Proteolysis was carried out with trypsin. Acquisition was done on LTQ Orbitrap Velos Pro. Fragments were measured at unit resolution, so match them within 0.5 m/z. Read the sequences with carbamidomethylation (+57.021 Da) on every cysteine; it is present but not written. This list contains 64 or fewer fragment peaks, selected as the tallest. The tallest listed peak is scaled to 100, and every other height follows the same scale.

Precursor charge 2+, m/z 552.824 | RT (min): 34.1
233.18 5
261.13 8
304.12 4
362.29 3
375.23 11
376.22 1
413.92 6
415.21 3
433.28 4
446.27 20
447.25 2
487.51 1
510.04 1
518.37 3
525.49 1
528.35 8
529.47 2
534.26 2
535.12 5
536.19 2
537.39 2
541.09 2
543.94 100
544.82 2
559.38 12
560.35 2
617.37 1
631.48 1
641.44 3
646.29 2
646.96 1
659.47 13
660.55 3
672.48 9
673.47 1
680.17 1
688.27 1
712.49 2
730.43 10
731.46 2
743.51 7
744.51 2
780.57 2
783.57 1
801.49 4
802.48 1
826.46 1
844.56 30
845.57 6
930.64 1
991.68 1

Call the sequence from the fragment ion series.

Precursor neutral mass is 1103.633 Da (m/z 552.824, charge state 2+).

y ions: C-terminus first, starting mass water plus a proton (19.018):
y2 304.12: +285.10 = a gap (could be E + R, or V + W, in either order)
y3 375.23: +71.11 = A
y4 446.27: +71.04 = A
y5 559.38: +113.11 = L/I
y6 672.48: +113.10 = L/I
y7 743.51: +71.03 = A
y8 844.56: +101.05 = T
From the last y ion to the intact peptide (MH+): 260.08 = a gap (could be E + M, or F + L/I, or L/I + M(+15.99), or P + Y, in either order)

b ladder from the N-terminus, baseline proton = 1.007:
b2 261.13: +260.12 = a gap (could be E + M, or F + L/I, or L/I + M(+15.99), or P + Y, in either order)
b3 362.29: +101.16 = T
b4 433.28: +70.99 = A
b6 659.47: +226.19 = a gap (could be E + P, or L/I + L/I, in either order)
b7 730.43: +70.96 = A
b8 801.49: +71.06 = A
MH+ less water exceeds the last b ion by 285.14, corresponding to a gap (could be E + R, or V + W, in either order)

Together the steps give <260.12>TALLAA<285.10>, with each open stretch written as its mass. Read L as L or I.

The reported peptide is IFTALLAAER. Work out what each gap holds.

- IF: calculated 260.152, observed 260.12
- ER: calculated 285.144, observed 285.10
Total: 1103.634 Da calculated, 1103.633 Da from the precursor.

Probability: 0.99
Matched peaks:
| m/z | ion |
|---|---|
| 304.12 | y2 |
| 375.23 | y3 |
| 446.27 | y4 |
| 559.38 | y5 |
| 672.48 | y6 |
| 743.51 | y7 |
| 844.56 | y8 |
| 261.13 | b2 |
| 362.29 | b3 |
| 433.28 | b4 |
| 659.47 | b6 |
| 730.43 | b7 |
| 801.49 | b8 |
| 413.92 | y8-18^2+ |
| 415.21 | b4-18 |
| 528.35 | b5-18 |
| 641.44 | b6-18 |
| 233.18 | a2 |
| 518.37 | a5 |
| 543.94 | precursor-18^2+ |
| 376.22 | y3 isotope |
| 447.25 | y4 isotope |
| 529.47 | b5-18 isotope |
| 560.35 | y5 isotope |
| 660.55 | b6 isotope |
| 673.47 | y6 isotope |
| 731.46 | b7 isotope |
| 744.51 | y7 isotope |
| 802.48 | b8 isotope |
| 845.57 | y8 isotope |